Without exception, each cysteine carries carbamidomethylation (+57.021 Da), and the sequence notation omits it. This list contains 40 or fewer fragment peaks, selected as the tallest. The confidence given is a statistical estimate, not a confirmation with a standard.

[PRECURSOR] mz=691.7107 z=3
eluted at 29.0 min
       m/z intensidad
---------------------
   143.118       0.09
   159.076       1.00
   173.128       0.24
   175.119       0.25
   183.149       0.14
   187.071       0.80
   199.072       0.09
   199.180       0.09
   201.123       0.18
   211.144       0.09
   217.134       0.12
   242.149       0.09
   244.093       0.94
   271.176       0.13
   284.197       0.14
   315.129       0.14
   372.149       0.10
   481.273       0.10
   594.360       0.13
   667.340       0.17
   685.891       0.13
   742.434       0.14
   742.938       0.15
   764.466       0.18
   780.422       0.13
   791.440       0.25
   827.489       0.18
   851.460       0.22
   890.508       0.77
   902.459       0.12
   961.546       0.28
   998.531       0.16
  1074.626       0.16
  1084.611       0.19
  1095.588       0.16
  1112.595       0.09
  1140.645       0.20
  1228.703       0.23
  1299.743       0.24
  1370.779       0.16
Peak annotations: none
Top candidate: none found

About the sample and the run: Species of origin: Homo sapiens. Experimental condition: run type: fraction series; strain: 143B osteosarcoma-derived cybrid; genotype: lacking mitochondrial MT-CO2 (Cox2); extract: blue-native gel slice, in-gel tryptic digest; fraction: 32. Digestion: trypsin. Acquisition: HCD on Q Exactive.